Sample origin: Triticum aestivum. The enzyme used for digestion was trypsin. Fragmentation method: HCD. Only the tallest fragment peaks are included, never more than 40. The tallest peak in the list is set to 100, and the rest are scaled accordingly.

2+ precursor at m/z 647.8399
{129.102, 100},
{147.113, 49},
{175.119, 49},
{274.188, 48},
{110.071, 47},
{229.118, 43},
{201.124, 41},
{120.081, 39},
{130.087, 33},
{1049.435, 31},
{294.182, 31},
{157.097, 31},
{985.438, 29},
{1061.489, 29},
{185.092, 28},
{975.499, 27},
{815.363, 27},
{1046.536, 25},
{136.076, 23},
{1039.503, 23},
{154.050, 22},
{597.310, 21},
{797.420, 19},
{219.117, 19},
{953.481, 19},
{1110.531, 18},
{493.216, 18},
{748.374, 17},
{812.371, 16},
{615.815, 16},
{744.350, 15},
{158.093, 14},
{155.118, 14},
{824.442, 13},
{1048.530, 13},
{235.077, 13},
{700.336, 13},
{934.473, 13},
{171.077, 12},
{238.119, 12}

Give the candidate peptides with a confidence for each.
VEIEQVHADVR
Confidence in the match: very high

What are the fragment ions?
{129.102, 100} none,
{147.113, 49} none,
{175.119, 49} y1,
{274.188, 48} y2,
{110.071, 47} imm(H),
{229.118, 43} b2,
{201.124, 41} a2,
{120.081, 39} none,
{130.087, 33} none,
{1049.435, 31} none,
{294.182, 31} none,
{157.097, 31} none,
{985.438, 29} none,
{1061.489, 29} none,
{185.092, 28} none,
{975.499, 27} none,
{815.363, 27} none,
{1046.536, 25} none,
{136.076, 23} none,
{1039.503, 23} none,
{154.050, 22} none,
{597.310, 21} y5,
{797.420, 19} none,
{219.117, 19} none,
{953.481, 19} y8,
{1110.531, 18} none,
{493.216, 18} none,
{748.374, 17} none,
{812.371, 16} none,
{615.815, 16} none,
{744.350, 15} none,
{158.093, 14} y1-NH3,
{155.118, 14} none,
{824.442, 13} y7,
{1048.530, 13} none,
{235.077, 13} none,
{700.336, 13} none,
{934.473, 13} none,
{171.077, 12} none,
{238.119, 12} none